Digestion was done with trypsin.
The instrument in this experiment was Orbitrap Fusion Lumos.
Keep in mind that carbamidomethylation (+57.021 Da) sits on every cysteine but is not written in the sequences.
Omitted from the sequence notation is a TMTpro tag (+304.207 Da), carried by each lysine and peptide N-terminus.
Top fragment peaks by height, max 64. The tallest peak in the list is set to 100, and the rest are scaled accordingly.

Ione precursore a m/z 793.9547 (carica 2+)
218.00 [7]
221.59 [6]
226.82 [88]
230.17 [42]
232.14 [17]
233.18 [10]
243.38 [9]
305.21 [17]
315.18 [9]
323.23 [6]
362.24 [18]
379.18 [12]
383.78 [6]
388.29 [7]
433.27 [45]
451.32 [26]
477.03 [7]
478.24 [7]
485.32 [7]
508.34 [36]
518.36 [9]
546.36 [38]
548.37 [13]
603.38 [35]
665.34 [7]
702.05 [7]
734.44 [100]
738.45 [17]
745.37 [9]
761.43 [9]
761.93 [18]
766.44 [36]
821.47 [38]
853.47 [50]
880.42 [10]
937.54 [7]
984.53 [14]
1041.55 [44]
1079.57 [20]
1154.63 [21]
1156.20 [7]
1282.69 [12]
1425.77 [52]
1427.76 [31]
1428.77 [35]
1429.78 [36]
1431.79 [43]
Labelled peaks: 451.32: y1, 508.34: y2, 734.44: y4, 821.47: y5, 984.53: y6, 1041.55: y7, 1154.63: y8, 362.24: b1, 433.27: b2, 546.36: b3, 603.38: b4, 766.44: b5, 853.47: b6, 1079.57: b8, 518.36: a3, 738.45: a5, 305.21: intact tag
Interpretation: GAIGYSPEGK
Probability correct: 99%
Elemental formula: C59[13C]14H117N13[15N]4O21 | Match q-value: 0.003 | Termini: one end was not made by the enzyme